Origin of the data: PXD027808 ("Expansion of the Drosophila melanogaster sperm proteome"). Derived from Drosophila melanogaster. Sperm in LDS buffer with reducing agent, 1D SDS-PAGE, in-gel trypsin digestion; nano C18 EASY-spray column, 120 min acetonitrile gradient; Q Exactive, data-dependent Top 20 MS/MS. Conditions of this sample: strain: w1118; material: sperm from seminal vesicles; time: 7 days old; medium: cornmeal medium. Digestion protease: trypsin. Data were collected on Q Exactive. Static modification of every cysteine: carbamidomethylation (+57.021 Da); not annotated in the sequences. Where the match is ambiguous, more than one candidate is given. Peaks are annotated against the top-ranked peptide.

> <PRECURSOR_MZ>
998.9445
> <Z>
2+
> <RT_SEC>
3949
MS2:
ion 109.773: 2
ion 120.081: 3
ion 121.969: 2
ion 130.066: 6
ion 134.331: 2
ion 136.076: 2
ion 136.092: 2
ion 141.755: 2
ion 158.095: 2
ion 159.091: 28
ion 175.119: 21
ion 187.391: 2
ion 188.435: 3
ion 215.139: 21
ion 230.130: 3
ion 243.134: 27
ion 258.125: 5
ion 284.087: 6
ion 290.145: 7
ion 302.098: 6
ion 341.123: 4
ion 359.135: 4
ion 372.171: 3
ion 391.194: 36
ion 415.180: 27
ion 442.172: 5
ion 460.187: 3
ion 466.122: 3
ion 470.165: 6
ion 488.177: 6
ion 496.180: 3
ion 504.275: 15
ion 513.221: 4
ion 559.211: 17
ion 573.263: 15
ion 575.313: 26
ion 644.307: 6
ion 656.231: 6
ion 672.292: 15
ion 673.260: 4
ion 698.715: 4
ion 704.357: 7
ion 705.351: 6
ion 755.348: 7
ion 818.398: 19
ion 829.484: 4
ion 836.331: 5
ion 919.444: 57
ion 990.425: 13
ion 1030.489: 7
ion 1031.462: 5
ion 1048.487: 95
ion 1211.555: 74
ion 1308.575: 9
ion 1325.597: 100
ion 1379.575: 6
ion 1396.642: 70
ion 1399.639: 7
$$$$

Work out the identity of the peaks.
[(175.119, "y1"), (290.145, "y2"), (391.194, "y3"), (504.275, "y4"), (575.313, "y5"), (704.357, "y6"), (818.398, "y7"), (919.444, "y8"), (1048.487, "y9"), (1211.555, "y10"), (1325.597, "y11"), (1396.642, "y12"), (243.134, "b2"), (415.180, "b4"), (672.292, "b6"), (158.095, "y1-NH3"), (1030.489, "y9-H2O"), (1031.462, "y9-NH3"), (1308.575, "y11-NH3"), (215.139, "a2"), (990.425, "p-NH3(2+)"), (230.130, "int(WA-CO)"), (258.125, "int(WA)"), (284.087, "int(EGD-H2O)"), (302.098, "int(EGD)"), (359.135, "int(GDW)"), (488.177, "int(EGDW)"), (136.076, "imm Y"), (159.091, "imm W")]

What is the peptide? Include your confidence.
1. IEGDWANYETNEALTDR, secure, 99%

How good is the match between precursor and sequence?
Against the calculated m/z of 998.9478, the error is -3.3 ppm.

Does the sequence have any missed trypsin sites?
Missed sites: 0.

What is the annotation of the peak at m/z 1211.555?
The signal at m/z 1211.555 corresponds to y10, namely the last 10 residues (YETNEALTDR), charge 1+.